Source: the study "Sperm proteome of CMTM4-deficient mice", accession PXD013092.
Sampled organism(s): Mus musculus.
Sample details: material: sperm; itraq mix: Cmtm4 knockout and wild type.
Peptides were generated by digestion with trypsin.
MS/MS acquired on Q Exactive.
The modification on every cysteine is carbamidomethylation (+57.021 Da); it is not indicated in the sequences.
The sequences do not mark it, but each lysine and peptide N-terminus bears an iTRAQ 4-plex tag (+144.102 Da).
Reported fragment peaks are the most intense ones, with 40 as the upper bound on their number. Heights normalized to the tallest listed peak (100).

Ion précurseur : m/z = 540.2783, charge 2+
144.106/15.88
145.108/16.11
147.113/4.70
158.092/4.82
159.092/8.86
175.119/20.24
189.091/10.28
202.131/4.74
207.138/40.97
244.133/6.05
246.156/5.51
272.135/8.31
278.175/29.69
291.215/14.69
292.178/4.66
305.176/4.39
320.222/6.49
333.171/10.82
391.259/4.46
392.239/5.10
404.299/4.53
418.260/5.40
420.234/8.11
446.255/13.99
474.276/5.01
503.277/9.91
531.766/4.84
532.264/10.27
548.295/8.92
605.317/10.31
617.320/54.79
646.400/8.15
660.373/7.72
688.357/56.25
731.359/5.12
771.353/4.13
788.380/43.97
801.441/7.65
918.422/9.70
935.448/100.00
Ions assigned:
175.119: y1
532.264: y4
731.359: y6
788.380: y7
292.178: b1
420.234: b3
548.295: b4
605.317: b5
158.092: y1-NH3
272.135: y2-NH3
771.353: y7-NH3
392.239: a3
531.766: p-NH3^2
159.092: imm(W)
145.108: cleaved tag
Peptide call: FGAQGWNR
Certainty: confident, 99%
PTMs: only the fixed ones
Molecular formula: C46[13C]3H70N15[15N]O12
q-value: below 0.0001
Protein match: Dynein axonemal heavy chain 17 (Dnah17, Q69Z23)
Protein's organism: Mus musculus
Order taken from the database: W6-N7